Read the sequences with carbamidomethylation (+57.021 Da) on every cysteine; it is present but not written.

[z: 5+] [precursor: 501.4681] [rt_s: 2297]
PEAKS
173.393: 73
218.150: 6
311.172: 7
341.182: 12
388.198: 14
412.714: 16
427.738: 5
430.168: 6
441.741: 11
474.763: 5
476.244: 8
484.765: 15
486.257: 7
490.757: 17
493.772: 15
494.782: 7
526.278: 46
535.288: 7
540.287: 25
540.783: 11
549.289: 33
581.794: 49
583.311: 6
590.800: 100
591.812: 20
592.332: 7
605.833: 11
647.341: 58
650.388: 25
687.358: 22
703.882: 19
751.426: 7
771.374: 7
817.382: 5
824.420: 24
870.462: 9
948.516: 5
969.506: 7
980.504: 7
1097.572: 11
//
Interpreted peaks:
218.150 y2
540.287 y5
687.358 y6
824.420 y7
412.714 y7++
980.504 y9
490.757 y9++
526.278 y10++
590.800 y11++
647.341 y12++
703.882 y13++
341.182 b3
650.388 b6
751.426 b7
441.741 b8++
969.506 b9
1097.572 b10
549.289 b10++
605.833 b11++
581.794 y11-H2O++
476.244 b9-H2O++
540.783 b10-NH3++
Best hit: PDKPLVTMSQLLEAGVHFGHQAK
Match probability: 99%
Formula: C112H179N31O32S
Monoisotopic mass: 2502.3053 Da
Explained intensity: 70%
Cleavages seen: 14 of 22
Organism: Ferrimicrobium acidiphilum
Measured neutral mass: 2502.304 Da
Order not fixed by the main ion series: P1-K3, P4-V6, G15-V16, G19-Q21, A22-K23

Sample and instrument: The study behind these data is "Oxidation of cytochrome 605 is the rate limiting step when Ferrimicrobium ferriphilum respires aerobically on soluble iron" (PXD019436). Sample origin: Ferrimicrobium acidiphilum DSM 19497. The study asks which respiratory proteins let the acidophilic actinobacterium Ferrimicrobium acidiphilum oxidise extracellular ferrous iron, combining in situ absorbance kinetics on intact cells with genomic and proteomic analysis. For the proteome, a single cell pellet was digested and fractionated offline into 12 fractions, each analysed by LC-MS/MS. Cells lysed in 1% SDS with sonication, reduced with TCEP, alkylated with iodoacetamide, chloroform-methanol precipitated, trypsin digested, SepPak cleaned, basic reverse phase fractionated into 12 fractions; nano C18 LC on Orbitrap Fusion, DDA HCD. Experimental condition: run type: fraction series; strain: DSM 19497; material: cells; fraction: basic reverse phase fraction 06. Protein digestion was performed with trypsin. Recorded with HCD fragmentation (instrument: Orbitrap Fusion).